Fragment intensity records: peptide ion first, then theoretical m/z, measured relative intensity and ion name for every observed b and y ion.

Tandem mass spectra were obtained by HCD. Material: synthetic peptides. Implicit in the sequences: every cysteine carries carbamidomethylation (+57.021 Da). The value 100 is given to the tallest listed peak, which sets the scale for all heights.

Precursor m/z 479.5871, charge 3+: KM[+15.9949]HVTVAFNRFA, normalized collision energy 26
207.102 (int. 1) [b3²⁺]
256.636 (int. 5) [b4²⁺]
307.160 (int. 36) [b5²⁺]
327.672 (int. 8) [y5²⁺]
356.694 (int. 20) [b6²⁺]
363.190 (int. 5) [y6²⁺]
392.213 (int. 20) [b7²⁺]
393.224 (int. 6) [y3]
412.724 (int. 2) [y7²⁺]
413.197 (int. 16) [b3]
465.747 (int. 3) [b8²⁺]
507.267 (int. 39) [y4]
512.265 (int. 13) [b4]
600.819 (int. 2) [b10²⁺]
613.313 (int. 21) [b5]
654.336 (int. 80) [y5]
712.381 (int. 9) [b6]
725.373 (int. 100) [y6]
783.418 (int. 6) [b7]
824.441 (int. 33) [y7]
925.489 (int. 8) [y8]

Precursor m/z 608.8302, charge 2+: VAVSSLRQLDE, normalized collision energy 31
148.060 (int. 10) [y1]
171.113 (int. 73) [b2]
263.087 (int. 23) [y2]
270.181 (int. 14) [b3]
357.213 (int. 5) [b4]
376.171 (int. 2) [y3]
421.248 (int. 4) [b8²⁺]
444.245 (int. 1) [b5]
474.243 (int. 2) [y8²⁺]
477.790 (int. 2) [b9²⁺]
504.230 (int. 1) [y4]
523.777 (int. 7) [y9²⁺]
535.304 (int. 2) [b10²⁺]
660.331 (int. 13) [y5]
713.430 (int. 9) [b7]
773.415 (int. 14) [y6]
841.489 (int. 9) [b8]
860.447 (int. 35) [y7]
947.479 (int. 100) [y8]
954.573 (int. 16) [b9]
1046.548 (int. 51) [y9]
1069.600 (int. 6) [b10]
1117.585 (int. 19) [y10]

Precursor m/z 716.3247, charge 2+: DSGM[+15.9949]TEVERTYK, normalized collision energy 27
147.113 (int. 20) [y1]
203.066 (int. 5) [b2]
260.088 (int. 10) [b3]
310.176 (int. 13) [y2]
407.123 (int. 17) [b4]
411.224 (int. 7) [y3]
561.740 (int. 9) [b10²⁺]
567.325 (int. 25) [y4]
586.784 (int. 15) [y9²⁺]
615.295 (int. 36) [y10²⁺]
637.213 (int. 11) [b6]
658.811 (int. 100) [y11²⁺]
696.367 (int. 19) [y5]
795.436 (int. 28) [y6]
924.479 (int. 20) [y7]
1021.425 (int. 7) [b9]
1025.526 (int. 37) [y8]
1122.473 (int. 9) [b10]
1285.536 (int. 19) [b11]